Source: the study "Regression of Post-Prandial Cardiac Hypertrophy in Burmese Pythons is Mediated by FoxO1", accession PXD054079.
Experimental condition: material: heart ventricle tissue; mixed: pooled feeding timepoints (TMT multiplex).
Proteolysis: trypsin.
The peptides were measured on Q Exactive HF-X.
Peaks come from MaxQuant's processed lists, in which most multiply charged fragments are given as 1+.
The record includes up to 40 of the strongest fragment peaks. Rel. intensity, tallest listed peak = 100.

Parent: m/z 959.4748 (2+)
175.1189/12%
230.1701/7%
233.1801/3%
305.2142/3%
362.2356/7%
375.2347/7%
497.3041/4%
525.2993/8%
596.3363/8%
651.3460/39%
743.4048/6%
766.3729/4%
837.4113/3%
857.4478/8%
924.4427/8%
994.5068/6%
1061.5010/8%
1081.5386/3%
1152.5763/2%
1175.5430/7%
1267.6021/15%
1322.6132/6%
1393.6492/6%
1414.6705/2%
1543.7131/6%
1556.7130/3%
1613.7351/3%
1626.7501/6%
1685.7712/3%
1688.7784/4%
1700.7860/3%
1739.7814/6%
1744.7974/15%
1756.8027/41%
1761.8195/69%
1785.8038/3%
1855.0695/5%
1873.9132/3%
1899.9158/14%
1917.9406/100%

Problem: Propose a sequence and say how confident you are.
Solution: {"[TMTpro]-GYAFNHSADFETVR": "99%"}

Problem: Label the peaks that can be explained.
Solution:
y1	175.1189
cleaved tag	305.2142
b1	362.2356
y3	375.2347
a2	497.3041
b2	525.2993
b3	596.3363
y5	651.3460
b4	743.4048
y6	766.3729
y7	837.4113
b5	857.4478
y8	924.4427
b6	994.5068
y9	1061.5010
b7	1081.5386
b8	1152.5763
y10	1175.5430
b9	1267.6021
y11	1322.6132
y12	1393.6492
b10	1414.6705
b11	1543.7131
y13	1556.7130
b12-H2O	1626.7501
prec	1917.9406

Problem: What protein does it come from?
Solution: Actin-related protein 2 (ACTR2, A0A9F2QXI1), residues 201 to 214 (not unique: other genes encoding it, 1).

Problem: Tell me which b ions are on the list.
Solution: b1, b2, b3, b4, b5, b6, b7, b8, b9, b10 and b11.